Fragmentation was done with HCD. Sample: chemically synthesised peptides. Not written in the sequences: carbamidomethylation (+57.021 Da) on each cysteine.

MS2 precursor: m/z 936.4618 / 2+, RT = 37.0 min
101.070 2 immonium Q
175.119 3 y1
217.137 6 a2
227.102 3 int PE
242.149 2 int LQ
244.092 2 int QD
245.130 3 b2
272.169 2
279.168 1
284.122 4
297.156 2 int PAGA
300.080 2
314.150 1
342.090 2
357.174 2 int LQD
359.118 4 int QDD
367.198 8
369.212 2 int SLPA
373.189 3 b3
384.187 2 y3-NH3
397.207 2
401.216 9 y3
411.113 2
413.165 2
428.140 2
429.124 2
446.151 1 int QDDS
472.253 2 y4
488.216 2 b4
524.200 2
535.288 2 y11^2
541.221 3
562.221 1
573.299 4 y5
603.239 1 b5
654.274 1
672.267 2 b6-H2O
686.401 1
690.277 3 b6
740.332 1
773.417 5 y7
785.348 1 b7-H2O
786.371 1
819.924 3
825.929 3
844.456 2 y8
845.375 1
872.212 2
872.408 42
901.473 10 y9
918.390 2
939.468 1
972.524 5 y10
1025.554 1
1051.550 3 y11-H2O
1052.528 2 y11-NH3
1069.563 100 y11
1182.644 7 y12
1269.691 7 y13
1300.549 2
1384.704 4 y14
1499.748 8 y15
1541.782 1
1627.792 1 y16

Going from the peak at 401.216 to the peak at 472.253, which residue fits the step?
Measured gap 71.037 versus residue mass 71.037: a match to alanine (A).

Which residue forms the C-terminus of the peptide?
Residue: arginine (R).

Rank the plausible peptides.
MLQDDSLPAGASLTAPER, probability 99%

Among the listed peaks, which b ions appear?
b2, b3, b4, b5 and b6.

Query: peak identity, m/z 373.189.
That peak, m/z 373.189, is b3: the first 3 residues (MLQ), charge 1+.